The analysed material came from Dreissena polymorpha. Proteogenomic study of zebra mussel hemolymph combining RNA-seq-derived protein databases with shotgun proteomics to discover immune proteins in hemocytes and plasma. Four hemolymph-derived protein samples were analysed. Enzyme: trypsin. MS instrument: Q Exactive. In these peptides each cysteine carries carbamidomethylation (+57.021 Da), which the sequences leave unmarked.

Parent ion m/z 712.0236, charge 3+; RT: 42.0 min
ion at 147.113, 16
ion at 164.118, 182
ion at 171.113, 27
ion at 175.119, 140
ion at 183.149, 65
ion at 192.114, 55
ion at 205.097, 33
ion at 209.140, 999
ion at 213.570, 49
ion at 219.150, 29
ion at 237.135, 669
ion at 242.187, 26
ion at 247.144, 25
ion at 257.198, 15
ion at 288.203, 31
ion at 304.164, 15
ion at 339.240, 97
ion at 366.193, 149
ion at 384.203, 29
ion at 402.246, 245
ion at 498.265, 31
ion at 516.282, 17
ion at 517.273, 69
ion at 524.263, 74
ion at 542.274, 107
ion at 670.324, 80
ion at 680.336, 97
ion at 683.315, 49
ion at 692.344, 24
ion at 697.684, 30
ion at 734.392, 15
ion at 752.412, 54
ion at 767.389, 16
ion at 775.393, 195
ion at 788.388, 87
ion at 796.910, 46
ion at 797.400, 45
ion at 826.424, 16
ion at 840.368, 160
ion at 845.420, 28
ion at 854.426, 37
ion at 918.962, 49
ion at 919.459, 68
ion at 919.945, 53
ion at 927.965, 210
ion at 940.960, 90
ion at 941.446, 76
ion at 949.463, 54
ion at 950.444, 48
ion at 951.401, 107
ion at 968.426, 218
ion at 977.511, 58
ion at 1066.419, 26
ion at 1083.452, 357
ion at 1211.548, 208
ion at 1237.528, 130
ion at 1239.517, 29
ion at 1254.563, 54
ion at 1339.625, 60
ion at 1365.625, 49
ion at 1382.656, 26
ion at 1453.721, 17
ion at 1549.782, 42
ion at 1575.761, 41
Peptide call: HVFGTPLKK(carb)DQCYDNIR
Conf.: toss-up, 50%
Other contenders: HVFGTPLK(carb)KDQCYDNIR (long shot, 35%)
Same sequence; the site is what is uncertain.
Protein match: Coronin (DPMN_178952, A0A9D4EDQ1)
Peaks accounted for under the best match:
209.14	a2
237.14	b2
1083.45	y8
402.25	y3
968.43	y7
840.37	y6
366.19	b3-H2O
175.12	y1
1237.53	y9-NH3
542.27	b5
951.40	y7-NH3
680.34	y5
339.24	int. PLK
940.96	y15-NH3²⁺
788.39	y12-NH3²⁺
524.26	b5-H2O
517.27	y4
1254.56	y9
752.41	b7
949.46	y15²⁺
1365.63	y10-NH3
683.32	y10-NH3²⁺
1575.76	y12-NH3
205.10	int. FG
288.20	y2
384.20	b3
219.15	int. VF-CO
1382.66	y10
242.19	int. LK
1066.42	y8-NH3
247.14	int. VF
734.39	b7-H2O
304.16	int. VFG